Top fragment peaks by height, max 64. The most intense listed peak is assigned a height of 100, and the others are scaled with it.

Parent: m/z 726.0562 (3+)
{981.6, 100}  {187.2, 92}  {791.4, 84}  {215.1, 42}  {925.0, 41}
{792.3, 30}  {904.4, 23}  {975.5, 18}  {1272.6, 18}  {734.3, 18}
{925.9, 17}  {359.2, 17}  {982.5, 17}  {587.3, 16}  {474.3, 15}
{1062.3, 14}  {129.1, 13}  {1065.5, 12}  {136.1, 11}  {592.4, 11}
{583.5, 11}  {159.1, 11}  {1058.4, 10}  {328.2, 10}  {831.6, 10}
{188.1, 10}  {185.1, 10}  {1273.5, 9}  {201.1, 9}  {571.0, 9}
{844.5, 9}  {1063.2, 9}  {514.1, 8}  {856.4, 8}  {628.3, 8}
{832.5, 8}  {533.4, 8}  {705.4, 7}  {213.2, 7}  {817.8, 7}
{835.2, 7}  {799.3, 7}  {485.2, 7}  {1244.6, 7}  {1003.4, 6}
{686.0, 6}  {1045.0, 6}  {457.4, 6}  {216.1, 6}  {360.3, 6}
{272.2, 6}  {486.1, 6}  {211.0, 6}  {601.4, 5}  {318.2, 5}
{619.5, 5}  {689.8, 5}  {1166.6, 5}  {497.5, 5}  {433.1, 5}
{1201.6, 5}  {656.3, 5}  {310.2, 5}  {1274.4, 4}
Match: TILWDRNNTSALGFLDIAR
Estimated confidence: firm
Alternative assignments: n/a
Modified residues: none
Elemental formula: C97H154N28O29
Bonds covered: 10 of 18
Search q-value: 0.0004
Source protein: Capping protein, Arp2/3 and myosin-I linker protein 3 (Carmil3, Q3UFQ8)
Neutral mass: 2175.147 Da
Peak identities: y3+ = 359.2, y4+ = 474.3, y5+ = 587.3, y6+ = 734.3, y7+ = 791.4, y8+ = 904.4, y9+ = 975.5, y16++ = 925.0, y17++ = 981.6, b2+ = 215.1, b3+ = 328.2, b4+ = 514.1, b10+ = 1201.6, b11+ = 1272.6, b3-H2O+ = 310.2, b10-H2O++ = 592.4, a2+ = 187.2, imm W = 159.1, y3+ 13C = 360.3, y7+ 13C = 792.3, b11+ 13C = 1273.5

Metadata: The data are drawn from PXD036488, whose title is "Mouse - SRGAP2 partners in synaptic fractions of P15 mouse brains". Sample organism: Mus musculus. Recorded for this sample: strain: Swiss; material: brain synaptic membrane fraction; time: postnatal day 15; extract: co-immunoprecipitation, on-bead tryptic digest. The sample was digested using trypsin. Fragmentation by HCD; spectra measured on Orbitrap Fusion. Expect fragment mass errors of up to 0.5 m/z.